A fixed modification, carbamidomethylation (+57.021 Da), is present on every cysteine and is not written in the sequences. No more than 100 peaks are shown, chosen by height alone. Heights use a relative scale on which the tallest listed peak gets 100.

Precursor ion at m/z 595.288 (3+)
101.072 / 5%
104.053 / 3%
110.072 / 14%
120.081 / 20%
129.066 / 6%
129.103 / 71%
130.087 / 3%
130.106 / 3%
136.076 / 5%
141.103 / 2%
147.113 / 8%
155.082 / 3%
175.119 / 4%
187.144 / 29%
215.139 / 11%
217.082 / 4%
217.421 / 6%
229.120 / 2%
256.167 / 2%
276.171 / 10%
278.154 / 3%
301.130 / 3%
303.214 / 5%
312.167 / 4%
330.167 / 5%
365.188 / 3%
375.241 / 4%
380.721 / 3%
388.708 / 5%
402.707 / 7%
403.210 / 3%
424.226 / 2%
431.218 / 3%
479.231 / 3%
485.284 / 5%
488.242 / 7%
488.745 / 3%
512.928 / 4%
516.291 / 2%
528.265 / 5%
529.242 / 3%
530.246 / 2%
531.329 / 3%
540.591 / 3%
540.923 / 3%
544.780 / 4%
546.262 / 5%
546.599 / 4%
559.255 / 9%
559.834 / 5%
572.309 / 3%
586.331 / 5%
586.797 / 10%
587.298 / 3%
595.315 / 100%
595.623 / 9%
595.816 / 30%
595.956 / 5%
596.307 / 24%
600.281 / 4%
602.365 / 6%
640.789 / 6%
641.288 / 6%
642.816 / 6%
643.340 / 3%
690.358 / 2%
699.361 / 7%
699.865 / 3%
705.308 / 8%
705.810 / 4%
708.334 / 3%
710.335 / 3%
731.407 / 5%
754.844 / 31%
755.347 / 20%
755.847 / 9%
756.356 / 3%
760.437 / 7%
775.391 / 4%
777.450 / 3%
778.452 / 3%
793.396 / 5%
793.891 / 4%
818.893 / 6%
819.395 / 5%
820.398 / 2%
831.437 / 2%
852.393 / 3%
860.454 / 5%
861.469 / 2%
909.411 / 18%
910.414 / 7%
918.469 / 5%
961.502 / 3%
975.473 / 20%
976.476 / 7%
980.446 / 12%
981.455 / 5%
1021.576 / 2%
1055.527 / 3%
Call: FKVEYHAGGSTQNSMK 0.99
Modifications: none
Chemical formula: C77H118N22O25S
Calculated monoisotopic mass: 1782.8359 Da
Matched intensity: 43%
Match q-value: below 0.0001
Protein: Adenosine kinase (Adk, P55264)
Precursor neutral mass: 1782.842 Da
Stretches of unproven order: G9-S10, T11-Q12
Fragment matches:
101.072,Q immonium
104.053,M immonium
110.072,H immonium
120.081,F immonium
129.103,y1-18
130.087,y1-17
130.106,y1-18 isotope
136.076,Y immonium
147.113,y1
276.171,b2
278.154,y2
365.188,y3
375.241,b3
402.707,b6^2+
403.210,b6^2+ isotope
479.231,y4
529.242,int. VEYH
530.246,int. VEYH isotope
546.262,y15^3+
546.599,y15^3+ isotope
559.255,y11^2+
640.789,y12^2+
641.288,y12^2+ isotope
705.308,y13^2+
705.810,y13^2+ isotope
708.334,y6
710.335,b13^2+
754.844,y14^2+
755.347,y14^2+ isotope
755.847,y14^2+ 2nd isotope
818.893,y15^2+
819.395,y15^2+ isotope
852.393,y8
909.411,y9
910.414,y9 isotope
980.446,y10
981.455,y10 isotope
Probably co-isolated: SEITPPPPQPK/2 at m/z 595.83, with b2 217.082, b3 330.167, b4 431.218, b5 528.265, y7 760.437

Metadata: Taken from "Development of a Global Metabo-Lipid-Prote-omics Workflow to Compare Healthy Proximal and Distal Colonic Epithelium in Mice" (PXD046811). Species: Mus musculus. Sample conditions: genotype: wild type; health: healthy. The proteins had been digested by trypsin. Precursors were fragmented using HCD; instrument: Q Exactive HF-X.